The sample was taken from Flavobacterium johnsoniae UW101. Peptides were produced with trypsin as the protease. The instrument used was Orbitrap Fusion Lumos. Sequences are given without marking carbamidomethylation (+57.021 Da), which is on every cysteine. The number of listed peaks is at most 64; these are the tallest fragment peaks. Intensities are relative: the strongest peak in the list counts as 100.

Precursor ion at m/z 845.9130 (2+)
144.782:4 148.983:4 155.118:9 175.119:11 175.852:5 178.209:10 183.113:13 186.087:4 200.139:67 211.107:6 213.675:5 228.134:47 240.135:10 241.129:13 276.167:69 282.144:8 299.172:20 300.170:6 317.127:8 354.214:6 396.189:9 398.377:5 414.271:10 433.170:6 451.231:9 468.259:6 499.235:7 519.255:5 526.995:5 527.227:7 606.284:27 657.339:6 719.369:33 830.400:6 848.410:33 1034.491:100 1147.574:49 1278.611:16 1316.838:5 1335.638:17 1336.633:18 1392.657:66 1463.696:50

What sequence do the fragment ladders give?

At charge 2+, a precursor m/z of 845.9130 gives a neutral mass of 1689.811 Da.

y series, C-terminal residue first, counted from water plus a proton (19.018):
y1 175.119: +156.101 = R
y2 276.167: +101.048 = T
y4 519.255: +243.088 = a gap, perhaps D + Q, or E + N, or G + W
y5 606.284: +87.029 = S
y6 719.369: +113.085 = L/I
y7 848.410: +129.041 = E
y8 1034.491: +186.081 = W
y9 1147.574: +113.083 = L/I
y10 1278.611: +131.037 = M
y11 1335.638: +57.027 = G
y12 1392.657: +57.019 = G
y13 1463.696: +71.039 = A
What remains between the final y ion and the whole peptide (MH+)? 227.12 = a gap, perhaps A + R, or L/I + N, or Q + V

b-ion ladder, read starting at the N-terminus, from a single proton (1.007):
b2 228.134: +227.127 = a gap, perhaps A + R, or L/I + N, or Q + V
b3 299.172: +71.038 = A
b? 657.339: +358.167 = a gap of unknown composition

The steps fix [gap 227.127]AGGMLWELS[gap 243.088]TR, where a mass stands for residues that they leave open. L = Leu or Ile.

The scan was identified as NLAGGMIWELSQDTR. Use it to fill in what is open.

NL weighs 227.127, for the gap of 227.127.
QD weighs 243.086, for the gap of 243.088.
The peptide's calculated mass is 1689.814 Da.

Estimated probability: 99%
Peak assignments: 1034.49 = y8 | 276.17 = y2 | 200.14 = a2 | 1392.66 = y12 | 1463.70 = y13 | 1147.57 = y9 | 228.13 = b2 | 848.41 = y7 | 719.37 = y6 | 606.28 = y5 | 299.17 = b3 | 1336.63 = y11 isotope | 1335.64 = y11 | 1278.61 = y10 | 175.12 = y1 | 396.19 = b5-NH3 | 282.14 = b3-NH3 | 317.13 = internal-AGGM | 527.23 = b6-NH3 | 830.40 = y7-H2O | 211.11 = b2-NH3 | 657.34 = b7 | 300.17 = internal-IW | 519.26 = y4 | 186.09 = internal-AGG